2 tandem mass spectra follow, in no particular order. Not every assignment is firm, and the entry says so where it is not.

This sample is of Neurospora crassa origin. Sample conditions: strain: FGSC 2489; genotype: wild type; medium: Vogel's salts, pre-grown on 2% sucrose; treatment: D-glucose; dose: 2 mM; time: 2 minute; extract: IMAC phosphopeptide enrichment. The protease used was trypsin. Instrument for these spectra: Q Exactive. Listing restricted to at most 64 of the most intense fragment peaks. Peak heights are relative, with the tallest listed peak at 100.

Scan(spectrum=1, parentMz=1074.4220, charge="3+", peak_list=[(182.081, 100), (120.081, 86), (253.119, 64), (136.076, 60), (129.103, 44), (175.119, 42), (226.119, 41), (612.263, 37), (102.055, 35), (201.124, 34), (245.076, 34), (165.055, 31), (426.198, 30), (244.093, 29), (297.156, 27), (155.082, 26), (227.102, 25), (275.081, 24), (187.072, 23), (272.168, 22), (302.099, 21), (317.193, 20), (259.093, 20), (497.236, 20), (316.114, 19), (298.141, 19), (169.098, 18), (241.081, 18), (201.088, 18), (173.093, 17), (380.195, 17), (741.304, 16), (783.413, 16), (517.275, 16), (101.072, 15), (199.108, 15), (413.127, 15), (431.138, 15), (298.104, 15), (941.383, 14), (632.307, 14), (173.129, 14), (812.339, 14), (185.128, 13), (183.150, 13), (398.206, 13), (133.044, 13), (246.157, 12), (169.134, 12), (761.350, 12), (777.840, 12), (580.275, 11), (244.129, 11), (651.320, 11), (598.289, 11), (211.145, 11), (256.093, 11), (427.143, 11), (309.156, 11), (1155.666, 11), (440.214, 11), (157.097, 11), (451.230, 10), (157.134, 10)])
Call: ATPGAAEADEAEADDEEGEDLC(cam)NC(cam)TFSLAY
Chance of being right: 0.60
Precursor neutral mass: 3220.244 Da
Identified fragments: {"imm E": 102.055, "imm F": 120.081, "imm C(cam)": 133.044, "imm Y": 136.076, "b2-H2O+": 155.082, "b2+": 173.093, "y1+": 182.081, "int(PGA)": 226.119, "y2+": 253.119, "int(PGAA)": 297.156, "int(EAD-H2O)": 298.104, "int(ADD)": 302.099, "b4-H2O+": 309.156, "int(EAD)": 316.114, "b5-H2O+": 380.195, "b5+": 398.206, "int(PGAAE)": 426.198, "b6-H2O+": 451.230, "int(PGAAEA)": 497.236, "b7-H2O+": 580.275, "b7+": 598.289, "b8-H2O+": 651.320}

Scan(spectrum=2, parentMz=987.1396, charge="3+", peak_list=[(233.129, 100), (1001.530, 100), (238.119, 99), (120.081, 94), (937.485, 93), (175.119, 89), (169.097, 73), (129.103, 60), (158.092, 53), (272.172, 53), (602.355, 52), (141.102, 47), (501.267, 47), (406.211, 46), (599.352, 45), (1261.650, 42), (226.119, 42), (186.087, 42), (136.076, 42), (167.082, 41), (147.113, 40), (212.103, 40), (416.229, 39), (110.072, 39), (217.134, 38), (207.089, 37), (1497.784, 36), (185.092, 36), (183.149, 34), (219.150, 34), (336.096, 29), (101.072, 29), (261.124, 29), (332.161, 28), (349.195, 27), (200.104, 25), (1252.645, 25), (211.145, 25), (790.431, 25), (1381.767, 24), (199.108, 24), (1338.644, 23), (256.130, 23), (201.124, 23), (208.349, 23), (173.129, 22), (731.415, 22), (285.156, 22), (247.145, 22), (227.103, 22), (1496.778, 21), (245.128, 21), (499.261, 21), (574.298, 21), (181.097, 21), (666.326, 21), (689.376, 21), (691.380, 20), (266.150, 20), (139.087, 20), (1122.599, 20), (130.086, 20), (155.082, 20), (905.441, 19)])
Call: FVSPFSTTGTPAPAS(ph)PAPYPNTSPSSLAK with an M+2 precursor
Chance of being right: 0.30
Other candidates: FVS(ph)PFSTTGTPAPASPAPYPNTSPSSLAK with an M+2 precursor (prob. 0.25); FVSPFSTTGT(ph)PAPASPAPYPNTSPSSLAK with an M+2 precursor (prob. 0.20); FVSPFS(ph)TTGTPAPASPAPYPNTSPSSLAK with an M+2 precursor (prob. 0.05)
Localization is not certain.
Precursor neutral mass: 2958.397 Da (M+2 peak)
Identified fragments, taking the likeliest candidate: {"imm F": 120.081, "y1-H2O+": 129.103, "y1-NH3+": 130.086, "imm Y": 136.076, "y1+": 147.113, "y2-NH3+": 201.124, "a2+": 219.150, "int(GTP-H2O)": 238.119, "b2+": 247.145, "int(GTP)": 256.130, "int(PAP)": 266.150, "int(SPF)": 332.161, "int(PAS(ph))": 336.096, "y10++": 501.267, "y6+": 602.355, "y7+": 689.376, "y8+": 790.431, "y10+": 1001.530, "y12+": 1261.650}